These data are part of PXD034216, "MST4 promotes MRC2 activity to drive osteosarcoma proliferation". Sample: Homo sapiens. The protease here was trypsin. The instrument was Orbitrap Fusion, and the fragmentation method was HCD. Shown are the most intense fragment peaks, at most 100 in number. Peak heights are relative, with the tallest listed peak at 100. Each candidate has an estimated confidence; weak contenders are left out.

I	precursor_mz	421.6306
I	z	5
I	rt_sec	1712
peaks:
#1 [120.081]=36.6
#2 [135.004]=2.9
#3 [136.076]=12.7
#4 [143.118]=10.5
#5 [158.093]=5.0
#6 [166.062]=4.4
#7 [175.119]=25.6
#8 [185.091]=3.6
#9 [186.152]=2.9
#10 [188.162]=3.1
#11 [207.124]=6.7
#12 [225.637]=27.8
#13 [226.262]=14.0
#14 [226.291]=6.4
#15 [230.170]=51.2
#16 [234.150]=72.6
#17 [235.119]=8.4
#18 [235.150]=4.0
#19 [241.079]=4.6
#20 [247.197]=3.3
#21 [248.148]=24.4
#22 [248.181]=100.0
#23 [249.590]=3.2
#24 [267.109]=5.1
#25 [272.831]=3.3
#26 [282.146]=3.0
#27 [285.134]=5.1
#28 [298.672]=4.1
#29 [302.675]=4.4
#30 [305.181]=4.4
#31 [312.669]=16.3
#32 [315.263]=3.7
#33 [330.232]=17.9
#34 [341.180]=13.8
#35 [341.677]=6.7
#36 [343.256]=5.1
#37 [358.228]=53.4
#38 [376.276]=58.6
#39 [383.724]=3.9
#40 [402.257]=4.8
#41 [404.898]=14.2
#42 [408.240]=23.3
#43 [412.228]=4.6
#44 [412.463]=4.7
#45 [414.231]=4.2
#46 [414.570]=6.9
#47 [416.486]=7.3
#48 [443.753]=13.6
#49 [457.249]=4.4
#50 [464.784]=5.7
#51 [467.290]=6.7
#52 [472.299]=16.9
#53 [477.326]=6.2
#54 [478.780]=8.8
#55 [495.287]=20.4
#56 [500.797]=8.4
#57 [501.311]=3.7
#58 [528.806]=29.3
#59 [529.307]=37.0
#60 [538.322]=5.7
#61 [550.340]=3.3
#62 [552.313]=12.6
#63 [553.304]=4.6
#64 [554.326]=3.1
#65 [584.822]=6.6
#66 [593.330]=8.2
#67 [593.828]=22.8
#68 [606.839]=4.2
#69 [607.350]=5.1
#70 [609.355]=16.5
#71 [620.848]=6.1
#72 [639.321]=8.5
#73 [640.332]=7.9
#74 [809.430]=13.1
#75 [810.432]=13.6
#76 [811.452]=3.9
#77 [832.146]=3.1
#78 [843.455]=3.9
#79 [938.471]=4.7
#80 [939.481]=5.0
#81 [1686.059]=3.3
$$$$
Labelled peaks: 376.276 (y1 +K[TMT6plex]), 477.326 (y2 +T), 343.256 (b1 +[TMT6plex]-I), 472.299 (b2 +E), 609.355 (b3 +H), 305.181 (b3 2+), 843.455 (b5 +PH), 478.780 (b6 2+ +L), 552.313 (b7 2+ +F), 620.848 (b8 2+ +H), 414.231 (b8 3+), 457.249 (b9 3+ +E), 315.263 (a1), 120.081 (imm(F)), 230.170 (whole tag)
Candidate peptides:
* [TMT6plex]-IEHPHLFHEEETK[TMT6plex] [99%]
Monoisotopic mass: 2103.1155 Da; Mass error: +0.5 ppm; Share of listed intensity explained: 23%; Protein: tRNA pseudouridine(38/39) synthase (PUS3, Q9BZE2); Observed mass: 2103.117 Da; Order not shown by the fragments: P4-H5